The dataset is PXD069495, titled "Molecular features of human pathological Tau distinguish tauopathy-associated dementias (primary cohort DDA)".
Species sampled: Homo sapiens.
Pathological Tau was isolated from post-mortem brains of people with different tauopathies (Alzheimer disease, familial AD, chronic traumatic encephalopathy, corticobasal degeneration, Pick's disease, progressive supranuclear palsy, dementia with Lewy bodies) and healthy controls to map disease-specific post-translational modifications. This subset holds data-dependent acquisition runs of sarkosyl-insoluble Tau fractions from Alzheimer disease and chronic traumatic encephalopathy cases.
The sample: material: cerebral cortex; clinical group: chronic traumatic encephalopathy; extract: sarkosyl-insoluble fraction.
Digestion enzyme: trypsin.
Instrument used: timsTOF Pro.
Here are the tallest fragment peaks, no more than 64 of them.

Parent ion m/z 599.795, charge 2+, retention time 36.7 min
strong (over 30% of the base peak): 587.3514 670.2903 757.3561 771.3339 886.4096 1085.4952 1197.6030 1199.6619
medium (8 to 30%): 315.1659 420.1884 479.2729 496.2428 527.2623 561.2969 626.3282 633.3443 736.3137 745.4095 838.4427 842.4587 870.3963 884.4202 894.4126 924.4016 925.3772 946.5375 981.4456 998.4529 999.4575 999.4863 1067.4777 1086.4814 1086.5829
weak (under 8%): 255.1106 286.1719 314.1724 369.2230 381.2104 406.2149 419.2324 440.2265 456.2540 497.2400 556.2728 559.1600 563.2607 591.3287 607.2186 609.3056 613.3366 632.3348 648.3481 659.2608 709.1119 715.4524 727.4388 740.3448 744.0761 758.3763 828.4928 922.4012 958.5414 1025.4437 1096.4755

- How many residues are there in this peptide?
  10 residues.

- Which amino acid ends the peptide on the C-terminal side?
  K = lysine.

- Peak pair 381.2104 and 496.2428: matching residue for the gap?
  The peaks are 115.0324 apart, matching aspartate (D) with residue mass 115.0269.

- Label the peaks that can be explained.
  - b3, 315.1659
- y3, 381.2104
- y4, 496.2428
- y5, 670.2903
- y6, 771.3339
- y7, 884.4202
- y8-NH3, 981.4456
- y8, 998.4529
- y9-H2O, 1067.4777
- y9, 1085.4952

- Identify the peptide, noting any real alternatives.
  ISNITC(+71.04)DSFK
Posterior probability: 0.99

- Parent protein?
  Phytanoyl-CoA hydroxylase-interacting protein-like (PHYHIPL, Q96FC7), residues 58 to 67.

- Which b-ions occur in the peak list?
  b3.

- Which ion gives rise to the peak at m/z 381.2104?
  What appears at m/z 381.2104 is y3, namely the last 3 residues (SFK), charge 1+.